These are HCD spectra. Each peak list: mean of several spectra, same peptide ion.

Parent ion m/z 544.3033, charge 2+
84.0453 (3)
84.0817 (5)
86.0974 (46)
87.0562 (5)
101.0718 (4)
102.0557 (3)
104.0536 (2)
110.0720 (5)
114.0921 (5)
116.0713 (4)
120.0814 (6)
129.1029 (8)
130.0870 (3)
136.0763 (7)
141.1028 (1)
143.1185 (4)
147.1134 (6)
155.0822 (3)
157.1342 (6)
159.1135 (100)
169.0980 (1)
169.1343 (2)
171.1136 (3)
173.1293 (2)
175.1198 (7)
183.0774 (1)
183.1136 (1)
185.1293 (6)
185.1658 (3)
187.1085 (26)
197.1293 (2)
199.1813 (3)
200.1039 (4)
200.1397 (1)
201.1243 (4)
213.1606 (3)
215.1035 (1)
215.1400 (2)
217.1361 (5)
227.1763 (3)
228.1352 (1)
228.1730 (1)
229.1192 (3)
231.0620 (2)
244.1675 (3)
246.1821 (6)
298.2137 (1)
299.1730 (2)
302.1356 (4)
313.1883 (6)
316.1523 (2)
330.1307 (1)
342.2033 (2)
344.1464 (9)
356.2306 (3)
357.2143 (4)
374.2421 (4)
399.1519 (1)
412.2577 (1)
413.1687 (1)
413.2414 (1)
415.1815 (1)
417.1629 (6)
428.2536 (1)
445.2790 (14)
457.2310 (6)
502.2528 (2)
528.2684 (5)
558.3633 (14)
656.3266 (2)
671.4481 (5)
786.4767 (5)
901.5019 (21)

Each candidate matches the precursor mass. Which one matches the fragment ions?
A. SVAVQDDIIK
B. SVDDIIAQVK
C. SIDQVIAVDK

Option: B; peptide: SVDDIIAQVK.

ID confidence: 0.99
Fragment assignments:
mz,ion
84.05,Imm-Q-NH3
84.08,Imm-K-NH3
86.10,Imm-L/I
101.07,Imm-Q
129.10,y1-H2O
130.09,y1-NH3
147.11,y1
157.13,internal-IA-CO
159.11,a2
169.10,b2-H2O
185.13,internal-IA
187.11,b2
199.18,internal-II-CO
200.10,internal-AQ
200.14,internal-QV-CO
201.12,internal-DI-CO
215.10,internal-VD
227.18,internal-II
228.14,internal-QV
228.17,y2-H2O
229.12,internal-DI
231.06,internal-DD
246.18,y2
298.21,internal-IIA
299.17,internal-AQV
302.14,b3
313.19,internal-IAQ
330.13,internal-VDD
342.20,internal-DII
344.15,internal-DDI
356.23,y3-H2O
357.21,y3-NH3
374.24,y3
399.15,b4-H2O
412.26,internal-IAQV
413.24,internal-DIIA
417.16,b4
428.25,y4-NH3
445.28,y4
457.23,internal-DDII
558.36,y5
671.45,y6
786.48,y7
901.50,y8